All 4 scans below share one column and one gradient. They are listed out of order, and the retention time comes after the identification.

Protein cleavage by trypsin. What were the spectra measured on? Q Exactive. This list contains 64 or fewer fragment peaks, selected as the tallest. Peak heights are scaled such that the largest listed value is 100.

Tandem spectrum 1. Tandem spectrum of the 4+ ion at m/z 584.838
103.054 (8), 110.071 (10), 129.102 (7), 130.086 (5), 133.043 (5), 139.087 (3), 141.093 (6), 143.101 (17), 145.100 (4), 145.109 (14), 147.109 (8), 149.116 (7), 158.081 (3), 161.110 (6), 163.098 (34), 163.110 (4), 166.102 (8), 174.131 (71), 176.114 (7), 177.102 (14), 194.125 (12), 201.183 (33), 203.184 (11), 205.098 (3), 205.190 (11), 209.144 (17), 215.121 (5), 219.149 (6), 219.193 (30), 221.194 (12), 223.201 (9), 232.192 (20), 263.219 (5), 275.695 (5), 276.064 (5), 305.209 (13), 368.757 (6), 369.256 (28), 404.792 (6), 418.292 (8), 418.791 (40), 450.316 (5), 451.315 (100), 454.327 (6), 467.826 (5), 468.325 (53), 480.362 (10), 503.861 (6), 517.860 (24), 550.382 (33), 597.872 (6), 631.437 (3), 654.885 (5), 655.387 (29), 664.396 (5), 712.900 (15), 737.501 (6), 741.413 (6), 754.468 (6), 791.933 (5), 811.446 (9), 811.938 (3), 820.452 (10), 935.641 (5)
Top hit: [iTRAQ8plex]-K[iTRAQ8plex]VVVC[Carbamidomethyl]DN[Deamidated]GTGFVK[iTRAQ8plex]
How sure: almost certain
What each peak is: [(133.043, "imm. C(cam)"), (275.695, "y2 2+"), (276.064, "internal-C[Carbamidomethyl]D"), (305.209, "intact tag"), (369.256, "b1 2+"), (418.791, "b2 2+"), (451.315, "y1"), (468.325, "b3 2+"), (517.860, "b4 2+"), (550.382, "y2"), (597.872, "b5 2+"), (655.387, "b6 2+"), (712.900, "b7 2+"), (737.501, "b1"), (741.413, "b8 2+"), (754.468, "y4"), (791.933, "b9 2+"), (811.446, "b10-H2O 2+"), (811.938, "b10-NH3 2+"), (820.452, "b10 2+"), (935.641, "b3")]
RT: 22.6 min

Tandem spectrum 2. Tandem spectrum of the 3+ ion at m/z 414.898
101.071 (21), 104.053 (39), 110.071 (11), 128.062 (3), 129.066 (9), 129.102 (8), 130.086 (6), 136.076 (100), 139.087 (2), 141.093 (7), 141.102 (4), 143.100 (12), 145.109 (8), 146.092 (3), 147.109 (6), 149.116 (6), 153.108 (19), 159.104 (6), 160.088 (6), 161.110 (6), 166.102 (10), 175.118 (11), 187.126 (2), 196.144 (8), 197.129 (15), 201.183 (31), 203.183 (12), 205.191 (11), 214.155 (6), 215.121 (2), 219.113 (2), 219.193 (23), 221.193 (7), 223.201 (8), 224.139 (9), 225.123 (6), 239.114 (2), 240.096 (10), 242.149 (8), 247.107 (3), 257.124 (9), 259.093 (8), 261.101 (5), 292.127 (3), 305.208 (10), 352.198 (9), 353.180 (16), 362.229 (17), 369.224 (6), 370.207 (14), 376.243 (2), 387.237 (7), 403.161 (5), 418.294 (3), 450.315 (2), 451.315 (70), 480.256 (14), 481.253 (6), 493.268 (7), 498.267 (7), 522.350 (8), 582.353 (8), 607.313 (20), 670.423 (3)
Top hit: QIQQYMK[iTRAQ8plex]
How sure: almost certain
What each peak is: [(101.071, "a1"), (104.053, "imm. M"), (136.076, "imm. Y"), (214.155, "a2"), (224.139, "b2-H2O"), (225.123, "b2-NH3"), (242.149, "b2"), (257.124, "internal-QQ"), (292.127, "internal-QY"), (352.198, "b3-H2O"), (353.180, "b3-NH3"), (370.207, "b3"), (451.315, "y1"), (480.256, "b4-H2O"), (498.267, "b4"), (582.353, "y2")]
RT: 13.5 min

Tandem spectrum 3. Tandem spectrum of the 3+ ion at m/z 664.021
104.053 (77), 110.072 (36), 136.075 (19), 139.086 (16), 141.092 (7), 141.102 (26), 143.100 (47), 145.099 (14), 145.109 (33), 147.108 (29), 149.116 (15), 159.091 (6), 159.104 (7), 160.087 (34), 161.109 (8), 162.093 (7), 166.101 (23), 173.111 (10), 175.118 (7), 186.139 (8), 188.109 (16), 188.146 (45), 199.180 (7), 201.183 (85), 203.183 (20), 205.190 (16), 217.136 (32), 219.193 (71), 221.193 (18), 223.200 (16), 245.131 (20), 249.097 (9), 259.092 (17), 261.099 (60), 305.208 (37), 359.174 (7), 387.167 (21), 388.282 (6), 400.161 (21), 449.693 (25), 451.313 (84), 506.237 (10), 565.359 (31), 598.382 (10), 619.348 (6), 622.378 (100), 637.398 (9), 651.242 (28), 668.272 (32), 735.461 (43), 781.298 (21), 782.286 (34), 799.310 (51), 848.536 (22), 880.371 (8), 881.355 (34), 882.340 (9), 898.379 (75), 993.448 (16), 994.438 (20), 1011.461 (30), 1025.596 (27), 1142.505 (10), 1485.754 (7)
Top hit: QHSNSNMVIMLIGNK[iTRAQ8plex]
How sure: almost certain
What each peak is: [(104.053, "imm. M"), (110.072, "imm. H"), (217.136, "internal-IM-CO"), (245.131, "internal-IM"), (249.097, "b2-NH3"), (400.161, "b7 2+"), (449.693, "b8 2+"), (451.313, "y1"), (506.237, "b9 2+"), (565.359, "y2"), (622.378, "y3"), (651.242, "b6-NH3"), (668.272, "b6"), (735.461, "y4"), (781.298, "b7-H2O"), (782.286, "b7-NH3"), (799.310, "b7"), (848.536, "y5"), (880.371, "b8-H2O"), (881.355, "b8-NH3"), (898.379, "b8"), (993.448, "b9-H2O"), (994.438, "b9-NH3"), (1011.461, "b9"), (1142.505, "b10")]
RT: 45.3 min

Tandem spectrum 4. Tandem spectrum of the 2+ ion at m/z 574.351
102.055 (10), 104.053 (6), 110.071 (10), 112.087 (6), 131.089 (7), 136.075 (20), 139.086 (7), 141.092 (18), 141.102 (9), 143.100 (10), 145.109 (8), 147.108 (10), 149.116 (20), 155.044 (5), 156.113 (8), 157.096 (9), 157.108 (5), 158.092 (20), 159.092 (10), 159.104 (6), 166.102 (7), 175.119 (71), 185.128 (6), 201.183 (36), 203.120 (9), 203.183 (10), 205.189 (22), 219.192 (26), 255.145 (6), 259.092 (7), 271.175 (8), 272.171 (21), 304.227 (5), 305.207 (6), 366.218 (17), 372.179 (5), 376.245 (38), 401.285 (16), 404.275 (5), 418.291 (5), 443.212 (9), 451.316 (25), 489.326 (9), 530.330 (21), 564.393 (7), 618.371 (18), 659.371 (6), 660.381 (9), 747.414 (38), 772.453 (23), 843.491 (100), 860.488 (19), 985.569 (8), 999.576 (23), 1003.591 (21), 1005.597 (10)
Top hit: [iTRAQ8plex]-ALQ[Deamidated]ELLR
How sure: almost certain
What each peak is: [(102.055, "imm. E"), (112.087, "imm. R-NH3"), (157.108, "y1-H2O"), (158.092, "y1-NH3"), (175.119, "y1"), (259.092, "internal-Q[Deamidated]E"), (271.175, "y2-NH3"), (376.245, "b1"), (401.285, "y3"), (489.326, "b2"), (530.330, "y4"), (618.371, "b3"), (659.371, "y5"), (747.414, "b4"), (772.453, "y6"), (843.491, "b5-NH3"), (860.488, "b5")]
RT: 50.5 min